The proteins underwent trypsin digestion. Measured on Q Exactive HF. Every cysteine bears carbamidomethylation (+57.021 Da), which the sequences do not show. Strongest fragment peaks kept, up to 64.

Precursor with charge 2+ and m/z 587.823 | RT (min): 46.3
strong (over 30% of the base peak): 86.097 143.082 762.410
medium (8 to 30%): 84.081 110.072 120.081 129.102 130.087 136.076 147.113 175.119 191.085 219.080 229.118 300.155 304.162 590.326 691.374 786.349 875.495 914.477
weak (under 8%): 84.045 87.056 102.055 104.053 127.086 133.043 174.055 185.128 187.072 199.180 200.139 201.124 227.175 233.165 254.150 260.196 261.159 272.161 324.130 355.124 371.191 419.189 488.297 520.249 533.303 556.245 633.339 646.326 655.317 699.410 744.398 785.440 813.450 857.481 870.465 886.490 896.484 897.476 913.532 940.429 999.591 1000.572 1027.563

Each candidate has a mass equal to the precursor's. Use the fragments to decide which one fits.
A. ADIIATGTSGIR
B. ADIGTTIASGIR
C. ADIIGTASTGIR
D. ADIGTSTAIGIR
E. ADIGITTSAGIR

A. b and y ions with a match: 8 for A, 4 for B, 6 for C, 4 for D and 4 for E.

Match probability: 0.99
Assigned peaks: y1 175.119 | y5 533.303 | y6 590.326 | y7 691.374 | y8 762.410 | y9 875.495 | b2 187.072 | b3 300.155 | y8-H2O 744.398 | y9-H2O 857.481 | a3 272.161 | internal IA 185.128 | internal II-CO 199.180 | internal DI-CO 201.124 | internal II 227.175 | internal DI 229.118 | imm. L/I 86.097